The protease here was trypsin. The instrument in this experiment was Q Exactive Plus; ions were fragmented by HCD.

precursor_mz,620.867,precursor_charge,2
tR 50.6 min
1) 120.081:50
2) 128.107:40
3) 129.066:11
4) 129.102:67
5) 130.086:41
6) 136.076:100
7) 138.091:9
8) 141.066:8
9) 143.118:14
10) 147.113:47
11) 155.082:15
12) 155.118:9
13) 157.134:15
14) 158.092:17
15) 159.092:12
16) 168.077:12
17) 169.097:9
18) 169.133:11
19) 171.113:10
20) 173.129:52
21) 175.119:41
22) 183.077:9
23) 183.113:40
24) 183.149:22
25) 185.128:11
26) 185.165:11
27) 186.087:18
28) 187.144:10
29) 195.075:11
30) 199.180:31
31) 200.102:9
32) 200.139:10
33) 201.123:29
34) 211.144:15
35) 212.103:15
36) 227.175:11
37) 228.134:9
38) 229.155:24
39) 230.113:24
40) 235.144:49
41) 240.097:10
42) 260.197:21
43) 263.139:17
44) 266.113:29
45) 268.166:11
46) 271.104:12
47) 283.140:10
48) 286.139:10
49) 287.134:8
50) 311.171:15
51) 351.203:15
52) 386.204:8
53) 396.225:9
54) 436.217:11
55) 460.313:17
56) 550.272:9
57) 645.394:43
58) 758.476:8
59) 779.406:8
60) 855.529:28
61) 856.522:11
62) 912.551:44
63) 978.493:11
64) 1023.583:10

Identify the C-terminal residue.
Lysine (K)

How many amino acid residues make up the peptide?
Length: 12 residues.

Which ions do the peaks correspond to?
y1-H2O (129.102), y1-NH3 (130.086), y1 (147.113), a2 (173.129), b2-H2O (183.113), b2 (201.123), y2 (260.197), internal-GPI (268.166), internal-QGP (283.140), internal-TQG (287.134), b3-H2O (311.171), b4 (386.204), internal-QGPI (396.225), y4 (460.313), y6 (645.394), y7 (758.476), y8 (855.529), y9 (912.551), y10-NH3 (1023.583)

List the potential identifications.
VTQGPIGQSLLK - 0.99